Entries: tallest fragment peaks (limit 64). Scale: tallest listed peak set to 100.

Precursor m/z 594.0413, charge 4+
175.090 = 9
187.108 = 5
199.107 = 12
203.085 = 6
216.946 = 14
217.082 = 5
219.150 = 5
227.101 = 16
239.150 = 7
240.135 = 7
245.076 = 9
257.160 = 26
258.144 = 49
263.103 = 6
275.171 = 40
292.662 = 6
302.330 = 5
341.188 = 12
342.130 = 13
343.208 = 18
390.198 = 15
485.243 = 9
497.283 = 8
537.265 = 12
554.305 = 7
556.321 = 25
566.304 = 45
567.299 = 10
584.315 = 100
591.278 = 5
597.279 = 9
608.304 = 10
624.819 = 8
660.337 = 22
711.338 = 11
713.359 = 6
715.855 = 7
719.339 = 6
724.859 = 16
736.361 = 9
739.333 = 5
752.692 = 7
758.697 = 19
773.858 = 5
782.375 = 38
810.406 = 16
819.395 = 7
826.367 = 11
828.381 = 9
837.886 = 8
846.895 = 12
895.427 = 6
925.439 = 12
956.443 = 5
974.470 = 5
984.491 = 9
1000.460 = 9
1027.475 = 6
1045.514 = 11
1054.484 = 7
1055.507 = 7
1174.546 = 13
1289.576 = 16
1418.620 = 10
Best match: VSRPGSPEDEAQRLDQAFDQK [0.99]
Modified residues: none
Precursor error: +0.2 ppm
Intensity explained: 76%
Backbone bonds with an ion: 15 of 20
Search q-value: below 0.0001
Ion assignments:
584.315 → b6
258.144 → y2-NH3
566.304 → b6-H2O
275.171 → y2
782.375 → y13++
257.160 → y2-H2O
556.321 → a6
660.337 → y11++
758.697 → y20+++
343.208 → b3
724.859 → y12++
810.406 → b8
227.101 → int(PE)
390.198 → y3
342.130 → int(PED)
846.895 → y14++
199.107 → int(PE-CO)
925.439 → b9
537.265 → y4
341.188 → b7++
608.304 → y5
736.361 → y6
245.076 → int(ED)
597.279 → y15+++
485.243 → int(EAQR)
497.283 → b5
624.819 → y10++
837.886 → y14-H2O++
715.855 → y12-H2O++
819.395 → b15++
1054.484 → b10
719.339 → y6-NH3
292.662 → b6++
895.427 → y15++
263.103 → int(FD)
217.082 → int(ED-CO)
591.278 → y5-NH3
773.858 → y13-NH3++
187.108 → b2

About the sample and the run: Sample origin: Giardia duodenalis assemblage B. Sample conditions: strain: WBC6; material: trophozoites; genotype: wild type (untransfected); medium: modified TYI-S-33. The protein sample was treated with trypsin for digestion. The peptide ions were fragmented by HCD; the mass spectrometer was Q Exactive HF.